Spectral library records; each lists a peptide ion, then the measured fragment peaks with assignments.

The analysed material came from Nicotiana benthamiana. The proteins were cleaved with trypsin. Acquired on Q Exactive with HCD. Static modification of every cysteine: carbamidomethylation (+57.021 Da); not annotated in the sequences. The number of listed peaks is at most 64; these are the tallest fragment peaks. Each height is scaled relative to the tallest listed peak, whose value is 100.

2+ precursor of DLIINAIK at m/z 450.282
156.101	4	?
157.133	4	?
158.091	3	internal-NA-CO
171.112	7	?
173.128	2	?
175.086	2	?
175.119	16	?
183.113	10	?
183.149	5	?
184.096	3	?
185.163	3	?
186.086	3	internal-NA
199.107	4	?
199.180	14	internal-LI-CO
201.123	100	a2
211.143	3	?
224.062	2	?
227.175	7	internal-LI
228.134	9	internal-IN
229.117	25	b2
237.120	3	?
244.092	3	?
244.164	3	?
258.145	2	?
260.196	8	y2
271.175	3	?
276.154	2	?
281.663	4	?
284.196	3	?
296.197	4	?
299.170	24	internal-INA
327.164	2	?
331.233	7	y3
338.207	2	?
341.217	9	internal-IIN
361.026	3	?
362.025	8	?
363.023	4	?
364.025	5	?
384.259	7	?
398.758	3	?
399.254	6	?
412.254	18	internal-IINA
428.252	3	y4-NH3
432.090	4	?
445.276	15	y4
454.303	2	internal-LIIN
492.255	8	?
515.329	3	?
541.334	3	y5-NH3
558.360	38	y5
559.353	17	?
562.317	3	?
586.365	9	?
588.363	2	?
628.388	2	?
662.364	4	?
671.443	40	y6
672.437	20	?
675.405	4	?
699.456	6	?
700.448	11	?
715.442	2	?
797.500	3	?
Estimated confidence: confident, 98%

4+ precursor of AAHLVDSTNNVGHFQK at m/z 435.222
169.061	37	?
175.119	38	?
186.087	59	?
186.123	21	?
195.087	17	?
200.139	26	?
209.104	26	?
214.154	31	?
216.097	13	?
229.092	30	?
232.652	77	?
234.123	22	?
244.165	21	?
251.149	23	?
254.150	13	?
258.143	14	y2-NH3
262.134	18	?
266.150	13	?
272.171	20	?
275.171	15	y2
276.135	14	?
280.139	100	b3
288.201	14	?
304.160	32	b6++
322.186	21	internal-AHL
334.106	16	?
334.186	19	?
342.155	20	internal-GHF
365.228	14	a4
391.234	27	?
393.221	57	b4
400.689	13	?
422.239	48	y3
441.221	47	internal-VGHF
442.215	22	?
463.728	20	y8-NH3++
470.717	45	?
472.240	34	y8++
474.208	16	?
492.292	34	b5
494.227	15	?
502.717	58	?
514.252	17	y9-NH3++
527.261	19	?
536.281	16	?
559.268	21	?
572.261	86	?
575.768	22	?
607.317	63	b6
608.313	19	?
616.320	95	y5
625.315	19	?
626.321	63	?
671.330	45	?
676.337	16	b7-H2O
696.348	16	?
697.357	58	?
715.389	40	y6
800.369	59	?
829.430	19	y7
840.396	16	?
940.431	16	?
943.473	14	y8
1004.428	15	?
Estimated confidence: confident, 99%